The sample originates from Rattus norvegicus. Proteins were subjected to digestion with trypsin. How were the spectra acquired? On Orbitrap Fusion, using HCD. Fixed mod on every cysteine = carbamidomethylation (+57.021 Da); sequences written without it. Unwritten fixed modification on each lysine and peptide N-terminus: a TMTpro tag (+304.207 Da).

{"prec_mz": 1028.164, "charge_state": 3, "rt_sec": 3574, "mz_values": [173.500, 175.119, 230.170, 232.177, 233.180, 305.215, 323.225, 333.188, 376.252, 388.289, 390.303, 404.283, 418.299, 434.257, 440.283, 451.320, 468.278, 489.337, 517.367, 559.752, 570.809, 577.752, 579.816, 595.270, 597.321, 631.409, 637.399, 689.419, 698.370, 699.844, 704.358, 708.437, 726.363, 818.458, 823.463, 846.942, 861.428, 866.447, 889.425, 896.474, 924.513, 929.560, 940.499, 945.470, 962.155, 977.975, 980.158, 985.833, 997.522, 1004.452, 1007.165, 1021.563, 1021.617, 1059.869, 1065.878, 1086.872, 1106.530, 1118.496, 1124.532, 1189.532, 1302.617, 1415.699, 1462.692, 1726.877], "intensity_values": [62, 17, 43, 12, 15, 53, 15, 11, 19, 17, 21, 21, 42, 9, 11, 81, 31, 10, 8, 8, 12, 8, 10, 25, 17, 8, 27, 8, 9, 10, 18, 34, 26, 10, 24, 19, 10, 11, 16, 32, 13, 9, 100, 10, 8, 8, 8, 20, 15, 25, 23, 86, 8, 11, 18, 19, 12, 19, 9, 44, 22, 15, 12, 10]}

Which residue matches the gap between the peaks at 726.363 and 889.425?
Taking the difference yields 163.062, in agreement with tyrosine (Y), residue mass 163.063.

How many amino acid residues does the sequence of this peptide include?
The peptide has 20 residues.

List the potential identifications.
YEEYDNAIITM[Oxidation]M[Oxidation]NHPTDAWK
Probability correct: 99%

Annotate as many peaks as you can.
intact tag (305.215); a1 (440.283); y1 (451.320); b1 (468.278); y7-H2O(2+) (570.809); y7(2+) (579.816); b2 (597.321); y2 (637.399); a3 (698.370); y3 (708.437); b3 (726.363); y4 (823.463); a4 (861.428); b4 (889.425); y5 (924.513); b5 (1004.452); y6 (1021.563); b6 (1118.496); b7 (1189.532); b8 (1302.617); b9 (1415.699)

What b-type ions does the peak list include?
b1, b2, b3, b4, b5, b6, b7, b8 and b9.

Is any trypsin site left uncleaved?
Count: 0.